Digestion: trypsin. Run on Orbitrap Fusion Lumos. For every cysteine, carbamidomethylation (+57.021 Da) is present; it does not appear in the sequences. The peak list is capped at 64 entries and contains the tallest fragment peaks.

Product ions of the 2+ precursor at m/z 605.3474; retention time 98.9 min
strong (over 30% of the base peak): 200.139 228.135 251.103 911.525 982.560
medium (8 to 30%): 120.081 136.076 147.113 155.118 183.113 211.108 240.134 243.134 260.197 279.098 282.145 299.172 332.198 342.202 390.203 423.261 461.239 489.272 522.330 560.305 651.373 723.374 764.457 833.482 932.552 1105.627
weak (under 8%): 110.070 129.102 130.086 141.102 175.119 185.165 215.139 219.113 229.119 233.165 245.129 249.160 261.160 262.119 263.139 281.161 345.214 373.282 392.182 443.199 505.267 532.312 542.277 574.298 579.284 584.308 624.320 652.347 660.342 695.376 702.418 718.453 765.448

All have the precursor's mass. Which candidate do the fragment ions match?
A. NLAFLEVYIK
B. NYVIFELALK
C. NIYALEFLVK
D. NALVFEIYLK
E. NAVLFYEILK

Which one? A, NLAFLEVYIK. Matches (b and y ions) = 10 for A, 2 for B, 3 for C, 5 for D and 3 for E.

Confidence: 99%
Ions assigned: y1 at 147.11 | y2 at 260.20 | y3 at 423.26 | y4 at 522.33 | y5 at 651.37 | y6 at 764.46 | y7 at 911.53 | y8 at 982.56 | b2 at 228.14 | b3 at 299.17 | y1-H2O at 129.10 | y1-NH3 at 130.09 | b2-NH3 at 211.11 | b3-H2O at 281.16 | b3-NH3 at 282.15 | a2 at 200.14 | LE-CO internal at 215.14 | AF internal at 219.11 | EV internal at 229.12 | FL-CO internal at 233.17 | LE internal at 243.13 | FL internal at 261.16 | VY internal at 263.14 | LAF internal at 332.20 | LEV internal at 342.20 | FLE internal at 390.20 | EVY internal at 392.18 | AFLE internal at 461.24 | FLEV internal at 489.27 | LEVY internal at 505.27 | Imm-F at 120.08 | Imm-Y at 136.08
Another precursor seems to contribute: DYVDMTILIK [z=2] - b2 at 279.10 | y3 at 373.28 | y6 at 718.45 | y7 at 833.48 | y8 at 932.55